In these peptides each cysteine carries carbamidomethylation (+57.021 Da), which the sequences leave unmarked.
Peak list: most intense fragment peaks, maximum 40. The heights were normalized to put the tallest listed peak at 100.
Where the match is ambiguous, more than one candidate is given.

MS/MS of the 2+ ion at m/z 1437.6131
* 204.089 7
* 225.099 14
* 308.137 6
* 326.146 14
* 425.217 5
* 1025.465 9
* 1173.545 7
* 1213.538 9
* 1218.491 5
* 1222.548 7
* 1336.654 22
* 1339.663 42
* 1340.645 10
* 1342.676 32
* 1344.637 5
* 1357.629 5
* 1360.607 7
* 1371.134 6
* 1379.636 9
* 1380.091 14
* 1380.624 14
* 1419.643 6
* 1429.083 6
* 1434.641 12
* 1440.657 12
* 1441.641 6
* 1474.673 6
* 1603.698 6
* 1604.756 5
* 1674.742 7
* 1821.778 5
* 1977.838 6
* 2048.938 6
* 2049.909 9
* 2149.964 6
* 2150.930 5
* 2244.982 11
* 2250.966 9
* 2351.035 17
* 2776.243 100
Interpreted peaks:
1025.465 → y9
1213.538 → y11 +ST
1360.607 → y12 +F
1474.673 → y13 +N
1603.698 → y14 +E
1674.742 → y15 +A
1821.778 → y16 +F
225.099 → b2 +SH
326.146 → b3 +T
425.217 → b4 +V
1977.838 → y18-H3PO4
2149.964 → y20-H3PO4
2250.966 → y21-H3PO4
308.137 → b3-H2O
1173.545 → b12-H3PO4
1429.083 → p-NH3++
Peptide: SHTVTTTASS(ph)FAENFSTSSSSFAYDR(+6) 0.35; else SHTVTTTAS(ph)SFAENFSTSSSSFAYDR(+6) 0.25; else SHTVTTT(ph)ASSFAENFSTSSSSFAYDR(+6) 0.15; else SHTVTT(ph)TASSFAENFSTSSSSFAYDR(+6) 0.10
Localization is not certain.
Species: Homo sapiens; Precursor neutral mass: 2873.212 Da

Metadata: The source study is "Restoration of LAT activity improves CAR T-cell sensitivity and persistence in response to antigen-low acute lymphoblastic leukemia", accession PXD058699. This sample is of Homo sapiens origin. Cleaved with trypsin. The instrument in this experiment was Q Exactive HF-X. The software merged each recognised isotope cluster into one peak at charge 1.